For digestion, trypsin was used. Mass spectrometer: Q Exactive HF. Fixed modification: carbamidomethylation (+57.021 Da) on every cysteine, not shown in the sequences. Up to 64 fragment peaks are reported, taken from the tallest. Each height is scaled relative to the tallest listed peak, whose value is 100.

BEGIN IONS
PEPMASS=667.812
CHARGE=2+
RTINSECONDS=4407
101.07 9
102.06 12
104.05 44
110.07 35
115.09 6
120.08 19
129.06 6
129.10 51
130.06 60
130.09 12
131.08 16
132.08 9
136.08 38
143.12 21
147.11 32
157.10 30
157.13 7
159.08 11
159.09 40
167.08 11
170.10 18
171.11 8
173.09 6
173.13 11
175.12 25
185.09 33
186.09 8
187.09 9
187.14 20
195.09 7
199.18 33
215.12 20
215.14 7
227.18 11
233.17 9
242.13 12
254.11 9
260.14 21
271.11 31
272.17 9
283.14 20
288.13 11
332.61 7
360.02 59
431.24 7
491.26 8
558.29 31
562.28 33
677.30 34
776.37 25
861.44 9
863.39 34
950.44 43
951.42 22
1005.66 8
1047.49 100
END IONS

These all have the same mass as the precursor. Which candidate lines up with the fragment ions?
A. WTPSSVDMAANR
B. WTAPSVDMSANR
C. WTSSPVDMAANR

Candidate A: WTPSSVDMAANR. Totals of matched b and y ions: 9 for A, 3 for B and 7 for C.

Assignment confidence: 99%
What each peak is:
104.05,Imm-M
159.09,Imm-W
175.12,y1
260.14,a2
288.13,b2
431.24,y4
562.28,y5
677.30,y6
776.37,y7
863.39,y8
950.44,y9
1047.49,y10